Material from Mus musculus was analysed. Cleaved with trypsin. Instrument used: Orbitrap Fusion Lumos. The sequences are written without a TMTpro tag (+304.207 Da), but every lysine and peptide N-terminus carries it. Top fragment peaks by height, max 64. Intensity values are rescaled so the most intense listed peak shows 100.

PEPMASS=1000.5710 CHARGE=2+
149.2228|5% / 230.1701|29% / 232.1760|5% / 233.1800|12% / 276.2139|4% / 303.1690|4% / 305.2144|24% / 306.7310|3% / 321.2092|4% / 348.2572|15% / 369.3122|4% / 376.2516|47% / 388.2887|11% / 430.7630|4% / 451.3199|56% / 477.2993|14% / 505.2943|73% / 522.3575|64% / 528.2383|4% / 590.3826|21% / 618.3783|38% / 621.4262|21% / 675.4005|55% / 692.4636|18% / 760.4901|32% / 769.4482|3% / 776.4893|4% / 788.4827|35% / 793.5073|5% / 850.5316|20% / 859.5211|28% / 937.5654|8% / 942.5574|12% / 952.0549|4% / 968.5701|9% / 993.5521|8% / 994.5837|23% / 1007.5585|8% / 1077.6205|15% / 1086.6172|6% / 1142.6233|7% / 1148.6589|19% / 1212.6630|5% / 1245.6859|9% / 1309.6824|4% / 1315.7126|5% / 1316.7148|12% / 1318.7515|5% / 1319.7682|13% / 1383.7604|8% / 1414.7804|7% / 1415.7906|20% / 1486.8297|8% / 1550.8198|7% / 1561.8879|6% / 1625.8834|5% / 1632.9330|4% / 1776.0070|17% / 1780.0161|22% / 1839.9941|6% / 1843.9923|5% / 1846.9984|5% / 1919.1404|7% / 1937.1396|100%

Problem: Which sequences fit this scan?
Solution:
1) AEIGIAM(ox)GSGTAVAK: 99%

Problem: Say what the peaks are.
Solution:
| m/z | ion |
|---|---|
| 451.3199 | y1 |
| 522.3575 | y2 |
| 621.4262 | y3 |
| 692.4636 | y4 |
| 793.5073 | y5 |
| 850.5316 | y6 |
| 937.5654 | y7 |
| 994.5837 | y8 |
| 1212.6630 | y10 |
| 376.2516 | b1 |
| 505.2943 | b2 |
| 618.3783 | b3 |
| 675.4005 | b4 |
| 788.4827 | b5 |
| 859.5211 | b6 |
| 776.4893 | y5-NH3 |
| 1077.6205 | y9-CH4SO |
| 1148.6589 | y10-CH4SO |
| 942.5574 | b7-CH4SO |
| 1086.6172 | b9-CH4SO |
| 1315.7126 | b12-CH4SO |
| 1414.7804 | b13-CH4SO |
| 348.2572 | a1 |
| 477.2993 | a2 |
| 590.3826 | a3 |
| 760.4901 | a5 |
| 968.5701 | precursor-CH4SO^2 |
| 305.2144 | whole tag |

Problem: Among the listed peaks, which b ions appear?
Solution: b1, b2, b3, b4, b5 and b6.